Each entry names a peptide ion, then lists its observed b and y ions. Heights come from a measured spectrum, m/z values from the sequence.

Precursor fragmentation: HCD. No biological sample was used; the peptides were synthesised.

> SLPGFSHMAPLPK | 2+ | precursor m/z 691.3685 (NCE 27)
201.123;30 "b2", 244.166;110 "y2", 454.302;30 "y4", 514.273;10 "y9^2", 525.340;20 "y5",
542.784;10 "y10^2", 591.310;999 "y11^2", 647.852;10 "y12^2", 656.380;20 "y6", 793.439;20 "y7",
880.471;30 "y8", 928.435;20 "b9", 1084.561;30 "y10", 1138.571;30 "b11", 1181.614;110 "y11"

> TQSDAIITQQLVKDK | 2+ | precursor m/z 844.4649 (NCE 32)
147.113;186 "y1", 230.114;999 "b2", 262.140;279 "y2", 317.146;139 "b3", 390.235;372 "y3",
432.173;209 "b4", 489.303;232 "y4", 503.210;256 "b5", 602.387;93 "y5", 616.294;186 "b6",
729.378;70 "b7", 729.912;186 "y13^2", 793.941;70 "y14^2", 858.504;116 "y7", 959.552;720 "y8",
1072.636;929 "y9", 1185.720;325 "y10", 1256.757;163 "y11", 1371.784;139 "y12", 1458.816;418 "y13"

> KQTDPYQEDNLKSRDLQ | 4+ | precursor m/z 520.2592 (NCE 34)
147.076;679 "y1", 260.160;60 "y2", 285.648;60 "b5^2", 358.208;160 "b3", 373.711;60 "y6^2",
473.235;999 "b4", 487.275;180 "y8^2", 531.289;60 "y4", 544.788;140 "y9^2", 570.288;539 "b5",
609.310;500 "y10^2", 618.321;480 "y5", 673.339;679 "y11^2", 733.352;160 "b6", 746.416;340 "y6",
754.871;100 "y12^2", 859.500;100 "y7", 973.543;60 "y8", 1088.569;100 "y9"

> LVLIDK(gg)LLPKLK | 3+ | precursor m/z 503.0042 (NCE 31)
147.113;60 "y1", 213.160;340 "b2", 260.197;60 "y2", 326.244;50 "b3", 388.292;20 "y3",
477.329;70 "y7^2", 485.345;470 "y4", 534.842;240 "y8^2", 591.384;310 "y9^2", 598.429;130 "y5",
647.926;999 "y10^2", 697.461;250 "y11^2", 711.513;100 "y6", 796.493;20 "b6", 909.577;40 "b7",
953.651;40 "y7", 1068.678;130 "y8", 1181.762;20 "y9"

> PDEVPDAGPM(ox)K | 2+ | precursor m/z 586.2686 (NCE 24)
147.113;20 "y1", 213.087;180 "b2", 342.130;380 "b3", 366.173;20 "y7^2", 391.201;20 "y3",
441.198;609 "b4", 448.222;40 "y4", 519.260;130 "y5", 538.251;10 "b5", 634.286;20 "y6",
653.278;60 "b6", 724.315;20 "b7", 731.339;999 "y7", 781.336;10 "b8", 830.408;90 "y8",
959.450;150 "y9", 1074.477;110 "y10"

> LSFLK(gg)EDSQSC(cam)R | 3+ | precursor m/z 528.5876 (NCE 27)
175.119;120 "y1", 201.123;460 "b2", 275.624;40 "y4^2", 319.140;40 "y5^2", 335.150;110 "y2",
348.192;160 "b3", 422.182;599 "y3", 461.276;70 "b4", 550.240;270 "y4", 562.243;929 "y8^2",
618.786;749 "y9^2", 637.272;400 "y5", 692.320;999 "y10^2", 703.414;40 "b5", 735.836;729 "y11^2",
752.299;400 "y6", 832.456;30 "b6", 881.342;659 "y7", 947.483;30 "b7", 1123.480;190 "y8"

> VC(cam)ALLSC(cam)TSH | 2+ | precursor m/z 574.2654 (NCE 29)
156.077;150 "y1", 243.109;130 "y2", 260.106;559 "b2", 331.143;509 "b3", 344.156;100 "y3",
444.228;110 "b4", 504.187;130 "y4", 524.731;150 "y9^2", 557.312;20 "b5", 591.219;649 "y5",
704.303;659 "y6", 817.387;460 "y7", 888.424;999 "y8", 1048.455;100 "y9"

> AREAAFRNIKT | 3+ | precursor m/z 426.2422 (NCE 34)
120.066;300 "y1", 228.146;50 "b2", 248.160;30 "y2", 357.188;60 "b3", 401.720;410 "b7^2",
428.225;90 "b4", 458.741;999 "b8^2", 499.262;130 "b5", 515.283;170 "b9^2", 579.331;450 "b10^2",
646.331;60 "b6", 802.432;20 "b7"

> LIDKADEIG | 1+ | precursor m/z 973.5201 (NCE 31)
227.175;210 "b2", 342.202;290 "b3", 470.297;390 "b4", 541.334;769 "b5", 632.325;220 "y6",
656.361;709 "b6", 747.352;380 "y7", 785.404;999 "b7", 898.488;809 "b8"